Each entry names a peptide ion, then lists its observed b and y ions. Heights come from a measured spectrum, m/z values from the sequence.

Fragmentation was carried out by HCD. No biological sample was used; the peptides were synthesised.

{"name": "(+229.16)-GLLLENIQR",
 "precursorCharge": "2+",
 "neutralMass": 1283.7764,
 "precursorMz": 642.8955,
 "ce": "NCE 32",
 "mass": [175.1190,287.1917,303.1775,400.2757,416.2616,513.3598,530.3045,626.4438,659.3471,755.4865,772.4312,869.5294,885.5153,982.6135,998.5993,1110.6720],
 "i": [68,21,9,41,6,59,60,64,21,85,32,100,38,44,16,35],
 "ann": ["y1","b1","y2","b2","y3","b3","y4","b4","y5","b5","y6","b6","y7","b7","y8","b8"]}

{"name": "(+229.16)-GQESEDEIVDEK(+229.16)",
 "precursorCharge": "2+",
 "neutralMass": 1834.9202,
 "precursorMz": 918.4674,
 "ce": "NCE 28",
 "mass": [287.1917,376.2757,415.2502,505.3183,544.2928,620.3453,631.3249,719.4137,760.3675,832.4977,875.3944,961.5403,1004.4370,1076.5673,1117.5211,1216.5895,1292.6420,1331.6165,1421.6844,1460.6591],
 "i": [6,27,9,100,22,20,5,15,14,9,48,38,16,6,16,18,12,63,5,10],
 "ann": ["b1","y1","b2","y2","b3","y3","b4","y4","b5","y5","b6","y6","b7","y7","b8","b9","y9","b10","y10","b11"]}

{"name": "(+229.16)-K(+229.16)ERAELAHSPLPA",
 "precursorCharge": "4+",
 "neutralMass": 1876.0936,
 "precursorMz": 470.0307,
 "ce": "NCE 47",
 "mass": [187.1077,291.5288,294.2177,358.2220,358.7390,395.9167,419.5957,436.7896,465.2820,472.3081,494.2927,536.8294,587.4281,593.3714,628.8900,697.4194,716.4707,1072.6515,1185.7356],
 "i": [100,2,2,28,3,11,20,7,3,4,4,74,2,59,43,2,2,5,1],
 "ann": ["y2","b3(3+)","b1(2+)","b5(3+)","b2(2+)","b6(3+)","b7(3+)","b3(2+)","b8(3+)","b4(2+)","b9(3+)","b5(2+)","b1","b6(2+)","b7(2+)","b8(2+)","b2","b5","b6"]}

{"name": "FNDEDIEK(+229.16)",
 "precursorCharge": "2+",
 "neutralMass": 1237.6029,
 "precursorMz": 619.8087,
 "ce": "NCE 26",
 "mass": [262.1186,376.2757,377.1456,505.3183,506.1881,546.2745,618.4024,621.2151,733.4293,734.2991,862.4719,977.4989,1091.5417],
 "i": [27,42,21,100,9,3,39,14,51,6,16,37,3],
 "ann": ["b2","y1","b3","y2","b4","y7(2+)","y3","b5","y4","b6","y5","y6","y7"]}

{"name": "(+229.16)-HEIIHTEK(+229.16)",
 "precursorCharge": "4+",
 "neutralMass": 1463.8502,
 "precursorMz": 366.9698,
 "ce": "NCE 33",
 "mass": [184.1182,248.6395,287.1711,305.1815,320.8537,361.7236,367.2291,372.2161,376.2757,428.7581,430.2530,485.3002,496.2717,505.3183,545.2982,606.3660,609.3558,722.4398,743.4249],
 "i": [37,12,14,15,5,4,75,28,100,7,9,3,51,65,2,47,52,33,7],
 "ann": ["b1(2+)","b2(2+)","b5(3+)","b3(2+)","b6(3+)","b4(2+)","b1","y4(2+)","y1","y5(2+)","b5(2+)","y6(2+)","b2","y2","b7(2+)","y3","b3","b4","y4"]}

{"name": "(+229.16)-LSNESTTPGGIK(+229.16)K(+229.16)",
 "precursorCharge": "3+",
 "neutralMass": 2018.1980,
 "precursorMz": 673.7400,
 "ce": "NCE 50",
 "mass": [343.2543,367.2704,376.2757,430.2863,452.3232,480.8340,529.3604,544.3292,579.8842,673.3718,733.5336,760.4039,846.6177,861.4515,960.6606,962.4992,1057.7134,1158.7611,1173.5948,1286.6790],
 "i": [100,4,82,61,3,4,21,86,2,79,18,42,2,22,14,8,26,2,4,2],
 "ann": ["b1","y2(2+)","y1","b2","y4(2+)","y5(2+)","y6(2+)","b3","y7(2+)","b4","y2","b5","y3","b6","y5","b7","y6","y7","b10","b11"]}

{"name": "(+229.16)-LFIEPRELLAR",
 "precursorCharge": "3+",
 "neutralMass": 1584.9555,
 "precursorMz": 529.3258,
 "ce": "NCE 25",
 "mass": [175.1190,343.2543,427.7640,490.3227,601.3668,603.4067,622.3615,670.9106,706.4291,732.4493],
 "i": [3,1,100,2,1,3,1,2,5,38],
 "ann": ["y1","b1","y7(2+)","b2","y5","b3","y10(2+)","b9(2+)","b10(2+)","b4"]}